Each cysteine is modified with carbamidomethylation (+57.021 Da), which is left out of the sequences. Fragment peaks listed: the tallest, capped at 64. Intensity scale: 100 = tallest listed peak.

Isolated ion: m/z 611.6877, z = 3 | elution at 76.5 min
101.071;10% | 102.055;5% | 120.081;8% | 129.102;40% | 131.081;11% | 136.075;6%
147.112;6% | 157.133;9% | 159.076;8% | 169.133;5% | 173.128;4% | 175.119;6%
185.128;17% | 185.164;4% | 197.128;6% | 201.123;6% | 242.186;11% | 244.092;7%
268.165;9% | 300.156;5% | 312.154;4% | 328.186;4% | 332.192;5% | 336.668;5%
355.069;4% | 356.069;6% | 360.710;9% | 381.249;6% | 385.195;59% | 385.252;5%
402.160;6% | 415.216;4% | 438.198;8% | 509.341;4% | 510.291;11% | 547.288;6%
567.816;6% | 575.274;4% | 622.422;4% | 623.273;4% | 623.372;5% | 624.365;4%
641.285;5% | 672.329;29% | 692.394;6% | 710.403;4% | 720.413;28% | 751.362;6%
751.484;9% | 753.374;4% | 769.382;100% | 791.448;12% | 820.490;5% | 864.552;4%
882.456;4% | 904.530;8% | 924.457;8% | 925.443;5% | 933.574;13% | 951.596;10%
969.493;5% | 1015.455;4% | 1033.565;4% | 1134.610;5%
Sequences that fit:
1. LKPVAIELSLPPQDGQK - secure
Mods: none
Chemical formula: C83H141N21O25
Monoisotopic mass: 1832.0407 Da
Mass error: +0.3 ppm
Explained intensity: 67%
Cleavages seen: 10 of 16
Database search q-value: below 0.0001
From protein: Lipoxygenase (AXG93_4776s1140, A0A176VTJ9)
Species: Marchantia polymorpha
Precursor neutral mass: 1832.041 Da
Peaks accounted for: 101.071 [Imm-Q], 102.055 [Imm-E], 129.102 [y1-H2O], 147.112 [y1], 157.133 [int AI-CO], 169.133 [int PV-CO], 173.128 [int LS-CO], 185.128 [int AI], 197.128 [int PV], 201.123 [int LS], 242.186 [b2], 244.092 [int QD], 268.165 [int PVA], 332.192 [y3], 336.668 [y6 2+], 381.249 [int PVAI], 385.195 [y7 2+], 438.198 [int PPQD], 509.341 [b5], 510.291 [int PVAIE], 575.274 [y5], 622.422 [b6], 623.273 [int PPQDGQ], 623.372 [int PVAIEL], 672.329 [y6], 751.362 [y7-H2O], 769.382 [y7], 864.552 [b8], 882.456 [y8], 933.574 [b9-H2O], 951.596 [b9], 969.493 [y9]
Likely also present: SAQDIALTELAPTHPIR [z=3] - 159.076 [b2], 175.119 [y1], 385.252 [y3], 402.160 [b4], 720.413 [y6], 791.448 [y7], 904.530 [y8]

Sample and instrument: Organism: Marchantia polymorpha. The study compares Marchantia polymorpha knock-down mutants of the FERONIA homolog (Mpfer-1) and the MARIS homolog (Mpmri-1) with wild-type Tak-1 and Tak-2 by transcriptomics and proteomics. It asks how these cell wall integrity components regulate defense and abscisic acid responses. The sample: run type: fraction series; material: thallus with rhizoids; pooled conditions: Tak-1, Tak-2, Mpfer-1, Mpmri-1; extract: strong cation exchange fractionation; fraction: SCX fraction 8. Proteins were subjected to digestion with trypsin. Fragmentation: HCD; instrument: Q Exactive Plus.